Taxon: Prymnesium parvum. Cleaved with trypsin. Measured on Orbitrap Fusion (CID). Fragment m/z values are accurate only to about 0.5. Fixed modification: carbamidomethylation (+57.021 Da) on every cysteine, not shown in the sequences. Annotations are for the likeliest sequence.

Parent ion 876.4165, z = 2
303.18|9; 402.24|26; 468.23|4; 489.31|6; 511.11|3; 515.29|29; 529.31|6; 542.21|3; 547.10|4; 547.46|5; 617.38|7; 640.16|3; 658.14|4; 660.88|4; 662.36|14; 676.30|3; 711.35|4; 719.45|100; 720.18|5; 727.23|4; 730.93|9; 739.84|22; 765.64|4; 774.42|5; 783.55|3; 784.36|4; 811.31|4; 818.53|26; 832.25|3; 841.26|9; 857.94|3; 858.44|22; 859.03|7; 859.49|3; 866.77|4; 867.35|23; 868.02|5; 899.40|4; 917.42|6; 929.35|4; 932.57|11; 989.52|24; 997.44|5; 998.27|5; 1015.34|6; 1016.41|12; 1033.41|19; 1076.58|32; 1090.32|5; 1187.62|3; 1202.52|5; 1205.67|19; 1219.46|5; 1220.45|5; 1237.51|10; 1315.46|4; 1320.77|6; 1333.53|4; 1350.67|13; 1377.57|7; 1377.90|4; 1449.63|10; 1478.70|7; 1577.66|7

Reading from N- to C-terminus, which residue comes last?
Arginine (R)

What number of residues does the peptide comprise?
16 residues.

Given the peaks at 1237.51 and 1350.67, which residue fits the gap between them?
With a residue mass of 113.08, leucine or isoleucine (L/I) matches the gap of 113.16.

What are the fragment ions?
719.45 y6
1076.58 y10
515.29 y4
818.53 y7
402.24 y3
989.52 y9
867.35 parent-18^2+
739.84 y14^2+
1033.41 b10
1205.67 y11
662.36 y5
1350.67 b13
1016.41 b10-17
932.57 y8
1237.51 b12
1449.63 b14
730.93 y14-18^2+
303.18 y2
1478.70 y14
1577.66 b15
1377.57 y13
1015.34 b10-18
529.31 b5-18
917.42 b9-17
1320.77 y12
1220.45 b12-17
1090.32 b11
774.42 y15-18^2+
1219.46 b12-18
658.14 b6-18
547.10 b5
660.88 y12^2+
1333.53 b13-17
676.30 b6
1187.62 y11-18
783.55 y15^2+

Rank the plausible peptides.
WSTGDESGNVGFIVQR [firm]

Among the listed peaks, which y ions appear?
y2, y3, y4, y5, y6, y7, y8, y9, y10, y11, y12, y13, y14 and y15.

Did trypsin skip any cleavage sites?
There are none.

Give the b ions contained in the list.
b5, b6, b10, b11, b12, b13, b14 and b15.